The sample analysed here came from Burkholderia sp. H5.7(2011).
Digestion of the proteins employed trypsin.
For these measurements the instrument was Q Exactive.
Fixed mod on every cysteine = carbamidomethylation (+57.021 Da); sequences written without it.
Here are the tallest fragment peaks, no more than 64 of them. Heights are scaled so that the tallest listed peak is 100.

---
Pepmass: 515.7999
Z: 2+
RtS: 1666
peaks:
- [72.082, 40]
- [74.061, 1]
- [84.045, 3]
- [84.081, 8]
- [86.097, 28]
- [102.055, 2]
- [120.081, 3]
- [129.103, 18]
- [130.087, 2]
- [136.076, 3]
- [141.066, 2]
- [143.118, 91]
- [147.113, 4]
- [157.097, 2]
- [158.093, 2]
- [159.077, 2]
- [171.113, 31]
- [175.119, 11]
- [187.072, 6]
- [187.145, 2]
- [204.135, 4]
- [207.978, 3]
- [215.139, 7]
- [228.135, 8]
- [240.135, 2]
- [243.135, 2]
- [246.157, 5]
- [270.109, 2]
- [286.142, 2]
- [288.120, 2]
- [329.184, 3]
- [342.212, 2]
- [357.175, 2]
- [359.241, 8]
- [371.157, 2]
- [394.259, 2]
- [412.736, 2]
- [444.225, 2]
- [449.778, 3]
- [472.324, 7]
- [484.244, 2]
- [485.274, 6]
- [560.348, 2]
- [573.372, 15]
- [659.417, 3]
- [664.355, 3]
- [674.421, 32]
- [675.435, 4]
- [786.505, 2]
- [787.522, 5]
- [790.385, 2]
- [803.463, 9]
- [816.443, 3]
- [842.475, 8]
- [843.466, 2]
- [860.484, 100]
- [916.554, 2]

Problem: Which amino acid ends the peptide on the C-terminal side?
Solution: Arginine, written R.

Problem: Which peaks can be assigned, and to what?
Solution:
mz,ion
175.12,y1
246.16,y2
359.24,y3
472.32,y4
573.37,y5
674.42,y6
803.46,y7
860.48,y8
171.11,b2
228.14,b3
357.18,b4
158.09,y1-NH3
342.21,y3-NH3
842.48,y8-H2O
843.47,y8-NH3
143.12,a2
329.18,a4
129.10,internal-VG-CO
157.10,internal-VG
159.08,internal-GE-CO
187.07,internal-GE
187.15,internal-TI-CO
215.14,internal-TI
270.11,internal-GET-H2O
286.14,internal-VGE
288.12,internal-GET
72.08,imm(V)
74.06,imm(T)
84.05,imm(E-H2O)
86.10,imm(L/I)
102.06,imm(E)

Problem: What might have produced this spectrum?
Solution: AVGETTIIAR (0.99)

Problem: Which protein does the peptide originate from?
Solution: Carbon starvation protein A (E3D37_01475, A0AAX2S104, Burkholderia cepacia), residues 429 to 438 (not unique: other genes encoding it, 15).

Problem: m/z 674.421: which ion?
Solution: m/z 674.421 represents y6, namely the last 6 residues (TTIIAR), charge 1+.

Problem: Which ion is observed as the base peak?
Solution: Identity of m/z 860.484: y8 - the last 8 residues (GETTIIAR), charge 1+.